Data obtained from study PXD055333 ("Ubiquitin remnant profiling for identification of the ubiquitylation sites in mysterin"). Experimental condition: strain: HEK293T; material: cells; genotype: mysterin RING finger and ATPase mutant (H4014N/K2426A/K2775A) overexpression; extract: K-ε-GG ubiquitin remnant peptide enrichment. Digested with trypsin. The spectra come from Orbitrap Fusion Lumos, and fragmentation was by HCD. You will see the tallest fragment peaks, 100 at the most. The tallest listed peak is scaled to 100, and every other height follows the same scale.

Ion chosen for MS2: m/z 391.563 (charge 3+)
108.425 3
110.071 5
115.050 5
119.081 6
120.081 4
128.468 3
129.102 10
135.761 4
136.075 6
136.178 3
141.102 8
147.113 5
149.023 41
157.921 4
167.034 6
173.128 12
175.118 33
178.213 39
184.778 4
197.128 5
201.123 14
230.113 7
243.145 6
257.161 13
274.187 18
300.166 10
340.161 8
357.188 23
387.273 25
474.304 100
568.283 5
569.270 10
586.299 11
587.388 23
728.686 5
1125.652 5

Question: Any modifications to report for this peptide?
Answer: Yes. Reportable: a diglycine remnant of ubiquitin on K2.

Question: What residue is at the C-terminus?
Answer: Arginine (R)

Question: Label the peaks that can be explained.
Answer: 175.118 y1 | 274.187 y2 | 387.273 y3 | 474.304 y4 | 587.388 y5 | 357.188 b2 | 586.299 b4 | 257.161 y2-NH3 | 340.161 b2-NH3 | 568.283 b4-H2O | 569.270 b4-NH3 | 173.128 IS-CO internal | 201.123 IS internal | 230.113 TQ internal

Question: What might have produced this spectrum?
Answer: NK[GG]TQISLVR
Certainty: 99%

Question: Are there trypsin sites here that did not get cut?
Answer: Missed cleavages: none.

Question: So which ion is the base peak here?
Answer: m/z 474.304 is due to y4, that is, the last 4 residues (SLVR), charge 1+.